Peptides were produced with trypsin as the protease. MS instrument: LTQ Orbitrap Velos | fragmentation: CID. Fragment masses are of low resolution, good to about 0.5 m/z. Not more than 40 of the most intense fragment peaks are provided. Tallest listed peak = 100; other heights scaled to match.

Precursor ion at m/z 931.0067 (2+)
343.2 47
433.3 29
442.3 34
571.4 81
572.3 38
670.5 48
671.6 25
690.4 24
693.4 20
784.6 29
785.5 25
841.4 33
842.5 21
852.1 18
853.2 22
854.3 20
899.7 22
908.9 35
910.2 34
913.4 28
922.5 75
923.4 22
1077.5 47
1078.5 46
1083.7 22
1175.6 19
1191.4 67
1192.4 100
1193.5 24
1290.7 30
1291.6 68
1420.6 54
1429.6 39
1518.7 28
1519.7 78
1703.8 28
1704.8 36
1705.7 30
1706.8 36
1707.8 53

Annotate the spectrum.
433.3 [y2 +GK[TMT6plex]], 693.4 [y4 +ME], 1077.5 [y7 +GVC[Nethylmaleimide]], 1191.4 [y8 +N], 1290.7 [y9 +V], 1518.7 [y11 +VE], 343.2 [b1 +[TMT6plex]-I], 442.3 [b2 +V], 571.4 [b3 +E], 670.5 [b4 +V], 784.6 [b5 +N], 841.4 [b6 +G], 572.3 [b3 M+1], 671.6 [b4 M+1], 842.5 [b6 M+1]

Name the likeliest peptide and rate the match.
{"[TMT6plex]-IVEVNGVC[Nethylmaleimide]MEGK[TMT6plex]": "99%"}

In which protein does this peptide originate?
Na(+)/H(+) exchange regulatory cofactor NHE-RF1 (Nherf1, P70441), residues 194 to 205.